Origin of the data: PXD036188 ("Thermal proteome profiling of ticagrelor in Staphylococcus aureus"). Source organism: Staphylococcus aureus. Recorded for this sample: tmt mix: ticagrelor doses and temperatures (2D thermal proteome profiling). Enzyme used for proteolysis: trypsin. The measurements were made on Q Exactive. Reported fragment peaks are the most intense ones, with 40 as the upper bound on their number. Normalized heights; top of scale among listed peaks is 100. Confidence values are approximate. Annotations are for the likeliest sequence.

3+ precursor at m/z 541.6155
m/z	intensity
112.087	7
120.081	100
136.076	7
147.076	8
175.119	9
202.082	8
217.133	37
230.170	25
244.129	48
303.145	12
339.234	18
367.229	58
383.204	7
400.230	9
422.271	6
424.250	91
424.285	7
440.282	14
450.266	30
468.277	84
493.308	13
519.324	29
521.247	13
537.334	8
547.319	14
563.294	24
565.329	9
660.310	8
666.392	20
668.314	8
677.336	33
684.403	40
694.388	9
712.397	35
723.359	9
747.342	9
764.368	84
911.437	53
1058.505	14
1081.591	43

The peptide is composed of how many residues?
Residue count: 11.

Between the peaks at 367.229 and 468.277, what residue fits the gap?
Observed difference: 101.048. Matching residue: threonine (T). Residue mass: 101.048.

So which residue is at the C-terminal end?
Q, glutamine.

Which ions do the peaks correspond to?
mz,ion
147.076,y1
244.129,y2
400.230,y3
563.294,y4
677.336,y5
764.368,y6
911.437,y7
1058.505,y8
367.229,b1
468.277,b2
565.329,b3
712.397,b4
383.204,y3-17
660.310,y5-17
747.342,y6-17
521.247,y8-17^2
450.266,b2-18
547.319,b3-18
694.388,b4-18
339.234,a1
440.282,a2
537.334,a3
684.403,a4
202.082,internal SN
112.087,immonium R-17
120.081,immonium F
136.076,immonium Y
230.170,whole tag

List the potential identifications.
[TMT6plex]-HTPFFSNYRPQ
ID confidence: confident, 99%

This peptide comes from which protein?
Elongation factor Tu (tuf, P64028), residues 320 to 330.

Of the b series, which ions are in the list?
b1, b2, b3 and b4.

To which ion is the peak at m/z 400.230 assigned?
The peak at m/z 400.230 is y3: the last 3 residues (RPQ), charge 1+.

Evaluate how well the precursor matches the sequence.
m/z (calc) = 541.6141; error = +2.6 ppm.